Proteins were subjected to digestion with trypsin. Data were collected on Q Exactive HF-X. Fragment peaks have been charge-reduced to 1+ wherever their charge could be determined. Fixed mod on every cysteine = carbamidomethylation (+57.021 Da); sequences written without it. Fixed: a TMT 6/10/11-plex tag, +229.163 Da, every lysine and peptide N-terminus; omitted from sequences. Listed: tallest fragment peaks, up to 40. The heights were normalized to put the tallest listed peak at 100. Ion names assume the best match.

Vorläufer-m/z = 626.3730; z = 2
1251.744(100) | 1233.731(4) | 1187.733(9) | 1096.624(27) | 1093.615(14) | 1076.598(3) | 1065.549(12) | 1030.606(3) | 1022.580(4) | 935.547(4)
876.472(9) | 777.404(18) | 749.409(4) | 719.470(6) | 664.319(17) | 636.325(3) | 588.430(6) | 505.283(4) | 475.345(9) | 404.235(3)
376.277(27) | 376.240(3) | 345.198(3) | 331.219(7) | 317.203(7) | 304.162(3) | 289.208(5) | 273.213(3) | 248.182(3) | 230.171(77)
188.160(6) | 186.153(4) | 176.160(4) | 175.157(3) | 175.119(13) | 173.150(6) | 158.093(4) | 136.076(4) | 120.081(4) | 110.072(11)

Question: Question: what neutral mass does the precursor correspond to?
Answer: 1250.731 Da; that is (m/z − 1.00728) times 2.

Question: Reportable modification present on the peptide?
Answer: Negative.

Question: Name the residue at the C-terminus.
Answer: Lysine, K.

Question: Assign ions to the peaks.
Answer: 376.277 is y1 | 475.345 is y2 | 588.430 is y3 | 719.470 is y4 | 935.547 is y6 | 317.203 is b1 | 404.235 is b2 | 664.319 is b4 | 777.404 is b5 | 876.472 is b6 | 289.208 is a1 | 376.240 is a2 | 505.283 is a3 | 636.325 is a4 | 749.409 is a5 | 1251.744 is p | 230.171 is tag ion

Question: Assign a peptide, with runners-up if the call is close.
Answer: SSEMLVK (very strong)

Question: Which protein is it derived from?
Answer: Kinesin light chain 2 (KLC2, Q9H0B6), residues 556 to 562.